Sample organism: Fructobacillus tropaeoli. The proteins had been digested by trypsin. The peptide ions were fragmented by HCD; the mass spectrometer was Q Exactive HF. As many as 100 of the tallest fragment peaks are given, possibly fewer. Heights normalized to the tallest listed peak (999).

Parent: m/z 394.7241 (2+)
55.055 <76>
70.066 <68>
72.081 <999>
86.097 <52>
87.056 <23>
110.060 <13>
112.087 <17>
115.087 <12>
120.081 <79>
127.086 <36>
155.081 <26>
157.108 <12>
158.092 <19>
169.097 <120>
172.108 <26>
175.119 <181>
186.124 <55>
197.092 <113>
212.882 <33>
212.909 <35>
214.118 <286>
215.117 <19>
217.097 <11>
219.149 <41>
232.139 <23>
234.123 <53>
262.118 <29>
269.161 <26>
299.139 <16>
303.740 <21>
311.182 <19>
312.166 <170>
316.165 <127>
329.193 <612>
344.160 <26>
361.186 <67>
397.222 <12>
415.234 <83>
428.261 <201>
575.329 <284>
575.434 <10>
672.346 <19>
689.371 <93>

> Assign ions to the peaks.
immonium V 72.081 | y3 329.193 | b2 214.118 | y5 575.329 | y4 428.261 | y1 175.119 | y3-NH3 312.166 | b2-NH3 197.092 | y6 689.371 | immonium F 120.081 | immonium P 70.066 | b3 361.186 | a2 186.124 | int. NF-CO 234.123 | int. PG-CO 127.086 | int. NF 262.118 | int. PG 155.081 | b3-NH3 344.160 | immonium N 87.056 | y2 232.139 | y2-NH3 215.117 | y3-H2O 311.182 | y6-NH3 672.346 | y1-NH3 158.092 | immonium R-NH3 112.087 | y1-H2O 157.108

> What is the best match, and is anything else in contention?
VNFVPGR
Match confidence: 99%
Close rivals: none close

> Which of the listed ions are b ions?
b2 and b3.

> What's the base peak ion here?
mz=72.081; ion=immonium V; description=the immonium ion of valine